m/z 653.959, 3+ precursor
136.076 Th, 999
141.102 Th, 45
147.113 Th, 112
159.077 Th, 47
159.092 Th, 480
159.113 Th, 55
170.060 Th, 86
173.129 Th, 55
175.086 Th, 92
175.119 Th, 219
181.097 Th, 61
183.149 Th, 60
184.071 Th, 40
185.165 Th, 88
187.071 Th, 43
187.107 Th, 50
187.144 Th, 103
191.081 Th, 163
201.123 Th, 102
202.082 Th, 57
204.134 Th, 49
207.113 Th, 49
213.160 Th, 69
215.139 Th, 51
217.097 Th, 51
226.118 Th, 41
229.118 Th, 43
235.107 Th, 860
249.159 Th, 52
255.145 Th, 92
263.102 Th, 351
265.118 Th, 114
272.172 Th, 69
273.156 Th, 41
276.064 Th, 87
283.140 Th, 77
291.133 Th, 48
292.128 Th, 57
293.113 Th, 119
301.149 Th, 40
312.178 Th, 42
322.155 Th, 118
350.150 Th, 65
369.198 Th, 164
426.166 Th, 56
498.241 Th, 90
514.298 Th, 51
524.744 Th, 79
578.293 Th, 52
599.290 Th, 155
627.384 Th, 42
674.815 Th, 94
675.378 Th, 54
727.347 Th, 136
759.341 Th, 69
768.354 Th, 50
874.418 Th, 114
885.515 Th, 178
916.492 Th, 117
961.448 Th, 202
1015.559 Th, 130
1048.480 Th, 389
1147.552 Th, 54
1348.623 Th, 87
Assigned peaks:
  175.12 y(1)
  312.18 y(2)
  369.20 y(3)
  498.24 y(4)
  599.29 y(5)
  727.35 y(6)
  874.42 y(7)
  961.45 y(8)
  1048.48 y(9)
  524.74 y(9)++
  1147.55 y(10)
  1348.62 y(13)
  674.82 y(13)++
  263.10 b(2)
  426.17 b(3)
  759.34 y(14)-NH3++
  235.11 a(2)
  159.08 internal EG-CO
  159.11 internal SV-CO
  184.07 internal GGS-H2O
  187.07 internal EG
  187.11 internal SV
  202.08 internal GGS
  301.15 internal GGSV
  322.16 internal YW-CO
  350.15 internal YW
  136.08 immonium Y
  159.09 immonium W
Matches:
1. DFYWGGSVSSFQTEGHR (prob. 99%)
Mods: none
Chemical formula: C88H118N24O28
Theoretical neutral mass: 1958.8547 Da
Observed mass: 1958.855 Da
Probable second peptide in the scan: YEVGTMIEIPR, charge 2, m/z 654.34; its peaks: y(2) 272.17, b(2) 293.11, y(4) 514.30, y(5) 627.38, y(8) 916.49, y(9) 1015.56

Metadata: The peptides result from digestion with trypsin. Tandem mass spectra were obtained on Q Exactive by means of HCD fragmentation.